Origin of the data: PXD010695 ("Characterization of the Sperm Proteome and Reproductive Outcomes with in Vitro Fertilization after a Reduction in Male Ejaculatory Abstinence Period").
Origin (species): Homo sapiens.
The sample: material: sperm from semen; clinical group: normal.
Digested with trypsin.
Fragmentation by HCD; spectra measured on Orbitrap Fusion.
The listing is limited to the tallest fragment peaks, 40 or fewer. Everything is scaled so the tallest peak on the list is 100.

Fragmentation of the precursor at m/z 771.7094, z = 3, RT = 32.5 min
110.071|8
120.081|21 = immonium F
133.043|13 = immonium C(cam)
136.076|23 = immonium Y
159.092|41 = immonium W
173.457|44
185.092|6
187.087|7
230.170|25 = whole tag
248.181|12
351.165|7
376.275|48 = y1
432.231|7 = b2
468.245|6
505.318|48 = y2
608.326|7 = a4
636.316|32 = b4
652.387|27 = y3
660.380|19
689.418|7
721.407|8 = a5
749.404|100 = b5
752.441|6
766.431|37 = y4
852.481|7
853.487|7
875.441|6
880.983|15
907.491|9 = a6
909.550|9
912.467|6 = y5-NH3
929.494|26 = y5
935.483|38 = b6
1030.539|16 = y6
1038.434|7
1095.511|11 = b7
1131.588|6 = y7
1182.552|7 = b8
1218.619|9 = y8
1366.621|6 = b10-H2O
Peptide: (tmt)-SDGFLWC(cam)STTYNFEK(tmt)
Conf.: 90%
Chemical formula: C100[13C]8H155N21[15N]2O31S
Calculated mass: 2312.1189 Da
Error: -5.4 ppm
Matched intensity: 77%
Cleavages seen: 12 of 14
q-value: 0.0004
Species: Homo sapiens
Order taken from the database: S1-D2, G3-F4